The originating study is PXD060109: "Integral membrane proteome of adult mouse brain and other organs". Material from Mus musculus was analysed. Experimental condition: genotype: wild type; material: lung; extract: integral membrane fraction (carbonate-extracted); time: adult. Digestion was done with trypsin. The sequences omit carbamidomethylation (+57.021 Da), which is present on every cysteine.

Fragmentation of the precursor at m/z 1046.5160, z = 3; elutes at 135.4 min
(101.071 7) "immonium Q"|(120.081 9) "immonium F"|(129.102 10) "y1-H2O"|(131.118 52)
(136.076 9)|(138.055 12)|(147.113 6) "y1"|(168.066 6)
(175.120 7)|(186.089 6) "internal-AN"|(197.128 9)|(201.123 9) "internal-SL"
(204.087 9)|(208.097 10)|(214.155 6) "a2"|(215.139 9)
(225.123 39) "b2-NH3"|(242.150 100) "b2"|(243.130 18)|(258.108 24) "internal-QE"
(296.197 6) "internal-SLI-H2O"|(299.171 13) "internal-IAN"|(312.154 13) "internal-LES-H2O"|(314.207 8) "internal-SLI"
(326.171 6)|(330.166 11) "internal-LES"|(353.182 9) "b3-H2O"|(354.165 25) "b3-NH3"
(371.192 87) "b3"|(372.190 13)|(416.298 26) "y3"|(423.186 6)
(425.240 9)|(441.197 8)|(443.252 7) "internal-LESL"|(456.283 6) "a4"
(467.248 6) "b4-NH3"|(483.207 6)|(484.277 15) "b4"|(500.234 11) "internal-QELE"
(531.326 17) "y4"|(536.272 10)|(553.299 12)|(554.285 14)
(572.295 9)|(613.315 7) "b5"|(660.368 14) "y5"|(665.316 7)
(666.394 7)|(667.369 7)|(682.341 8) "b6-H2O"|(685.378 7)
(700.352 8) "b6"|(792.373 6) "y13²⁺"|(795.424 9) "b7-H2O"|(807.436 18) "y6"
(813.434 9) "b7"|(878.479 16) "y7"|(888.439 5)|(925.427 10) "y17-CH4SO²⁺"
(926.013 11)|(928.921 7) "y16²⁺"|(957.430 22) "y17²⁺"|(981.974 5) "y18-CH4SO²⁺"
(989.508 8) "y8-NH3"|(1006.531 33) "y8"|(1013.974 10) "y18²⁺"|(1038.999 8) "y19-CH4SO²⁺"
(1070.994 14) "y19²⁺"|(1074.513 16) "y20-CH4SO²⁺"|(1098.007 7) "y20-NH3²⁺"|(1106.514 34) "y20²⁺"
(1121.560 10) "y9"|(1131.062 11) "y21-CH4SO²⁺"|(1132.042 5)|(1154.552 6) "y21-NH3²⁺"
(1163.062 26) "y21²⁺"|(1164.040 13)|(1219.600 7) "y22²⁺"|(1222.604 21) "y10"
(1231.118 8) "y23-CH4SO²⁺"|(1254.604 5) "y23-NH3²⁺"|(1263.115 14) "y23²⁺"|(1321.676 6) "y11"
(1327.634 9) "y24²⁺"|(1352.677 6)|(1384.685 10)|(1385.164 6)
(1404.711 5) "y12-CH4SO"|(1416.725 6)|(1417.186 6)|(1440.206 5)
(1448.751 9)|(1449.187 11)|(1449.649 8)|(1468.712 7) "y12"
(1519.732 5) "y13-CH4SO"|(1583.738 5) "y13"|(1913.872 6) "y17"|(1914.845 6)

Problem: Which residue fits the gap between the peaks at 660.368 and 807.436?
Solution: For a gap of 147.068, the match is phenylalanine (F), with residue mass 147.068.

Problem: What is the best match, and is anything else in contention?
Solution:
- LQELESLIANLGTGDDM(+15.99)VTDQAFEDRLK (0.99)